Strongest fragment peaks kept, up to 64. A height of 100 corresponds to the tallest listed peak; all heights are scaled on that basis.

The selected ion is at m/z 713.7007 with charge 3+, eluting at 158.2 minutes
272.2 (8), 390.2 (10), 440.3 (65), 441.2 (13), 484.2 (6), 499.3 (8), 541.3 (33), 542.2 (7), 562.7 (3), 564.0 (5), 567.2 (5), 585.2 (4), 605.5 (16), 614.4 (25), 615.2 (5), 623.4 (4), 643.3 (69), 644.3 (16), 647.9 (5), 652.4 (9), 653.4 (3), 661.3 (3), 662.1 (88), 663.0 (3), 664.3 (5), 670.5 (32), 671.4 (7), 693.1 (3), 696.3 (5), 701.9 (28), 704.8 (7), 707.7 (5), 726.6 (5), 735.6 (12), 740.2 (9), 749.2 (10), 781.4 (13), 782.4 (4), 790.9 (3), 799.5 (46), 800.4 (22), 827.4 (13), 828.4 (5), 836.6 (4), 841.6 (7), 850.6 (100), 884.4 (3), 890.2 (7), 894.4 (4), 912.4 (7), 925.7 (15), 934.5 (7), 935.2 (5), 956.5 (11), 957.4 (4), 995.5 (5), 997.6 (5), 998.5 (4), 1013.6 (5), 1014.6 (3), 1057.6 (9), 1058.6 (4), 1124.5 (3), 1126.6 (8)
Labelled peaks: y2 272.2 | b1 390.2 | y4 440.3 | y4+i 441.2 | y5 541.3 | y5+i 542.2 | b10-18^2 605.5 | b10^2 614.4 | b4 643.3 | b4+i 644.3 | y6-18 652.4 | b11-18^2 662.1 | y6 670.5 | y6+i 671.4 | b12^2 735.6 | y14^2 749.2 | y7-18 781.4 | y7 799.5 | y7+i 800.4 | b6 827.4 | b6+i 828.4 | b14^2 850.6 | b7 884.4 | y8-18 894.4 | y8 912.4 | b16-18^2 925.7 | b16^2 934.5 | b8 997.6 | b8+i 998.5 | y9 1013.6 | y9+i 1014.6 | b9 1126.6
Candidates, best first:
  [TMT6plex]-C[Carbamidomethyl]PGVPSGLETLEETPAPR (99%)
Elemental formula: C89[13C]4H152N23[15N]O31S
Calculated mass: 2138.0881 Da
Error: -3.6 ppm
Explained intensity: 78%
Bonds covered: 12 of 17
Measured neutral mass: 2138.080 Da
Residues the ladder does not order: P2-V4, P5-S6, P15-A16, P17-R18

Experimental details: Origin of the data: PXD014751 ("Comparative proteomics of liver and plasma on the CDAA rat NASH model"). Material from Rattus norvegicus was analysed. Sample conditions: strain: Han Wistar (RjHan:WI); time: 12 weeks on diet; diet: CDAA and CSAA animals mixed in one TMT plex. Proteolysis was carried out with trypsin. Which instrument and fragmentation? Orbitrap Fusion Lumos and CID. Fragment m/z values are accurate only to about 0.5.